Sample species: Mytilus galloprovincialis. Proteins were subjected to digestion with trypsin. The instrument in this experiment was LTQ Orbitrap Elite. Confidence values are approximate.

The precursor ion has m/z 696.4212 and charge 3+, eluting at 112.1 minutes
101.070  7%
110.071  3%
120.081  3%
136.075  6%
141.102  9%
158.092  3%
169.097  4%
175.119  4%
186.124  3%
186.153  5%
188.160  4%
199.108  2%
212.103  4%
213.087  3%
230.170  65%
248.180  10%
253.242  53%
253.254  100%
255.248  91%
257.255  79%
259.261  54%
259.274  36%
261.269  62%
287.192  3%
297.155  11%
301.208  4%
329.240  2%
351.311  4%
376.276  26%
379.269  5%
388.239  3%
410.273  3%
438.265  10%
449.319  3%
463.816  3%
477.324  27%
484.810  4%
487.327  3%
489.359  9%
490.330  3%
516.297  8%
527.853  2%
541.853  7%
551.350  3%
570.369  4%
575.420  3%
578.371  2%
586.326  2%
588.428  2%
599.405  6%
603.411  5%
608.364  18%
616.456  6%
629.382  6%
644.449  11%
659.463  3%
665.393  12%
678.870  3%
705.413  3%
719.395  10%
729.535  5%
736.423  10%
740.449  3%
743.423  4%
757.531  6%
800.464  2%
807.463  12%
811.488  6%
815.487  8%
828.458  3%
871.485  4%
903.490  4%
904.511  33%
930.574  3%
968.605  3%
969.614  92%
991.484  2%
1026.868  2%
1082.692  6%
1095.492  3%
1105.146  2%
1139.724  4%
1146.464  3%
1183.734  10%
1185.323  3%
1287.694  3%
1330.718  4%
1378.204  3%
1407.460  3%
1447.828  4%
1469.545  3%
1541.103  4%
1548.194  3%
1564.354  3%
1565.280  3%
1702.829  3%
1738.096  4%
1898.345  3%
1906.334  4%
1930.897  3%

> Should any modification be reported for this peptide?
Yes, the peptide is modified: a TMT 6/10/11-plex tag on the N-terminus, a TMT 6/10/11-plex tag on K2 and a TMT 6/10/11-plex tag on K13.

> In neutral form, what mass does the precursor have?
Multiplying (m/z − 1.00728) by 3 gives a neutral mass of 2086.242 Da.

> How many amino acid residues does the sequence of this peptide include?
It has 13 residues.

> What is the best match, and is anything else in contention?
- (tmt)-GK(tmt)LPDLTPAQMTK(tmt) [very strong, 99%]

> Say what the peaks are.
{"969.614": "b5", "230.170": "cleaved tag", "904.511": "y6", "477.324": "y2", "376.276": "y1", "608.364": "y3", "807.463": "y5", "644.449": "b2", "297.155": "int(PAQ)", "736.423": "y4", "1183.734": "b7", "719.395": "y4-NH3", "101.070": "immonium Q", "541.853": "b6 2+", "757.531": "b3", "616.456": "a2", "1082.692": "b6", "729.535": "a3", "379.269": "b3 2+", "1330.718": "y10", "740.449": "b10 2+", "287.192": "b1"}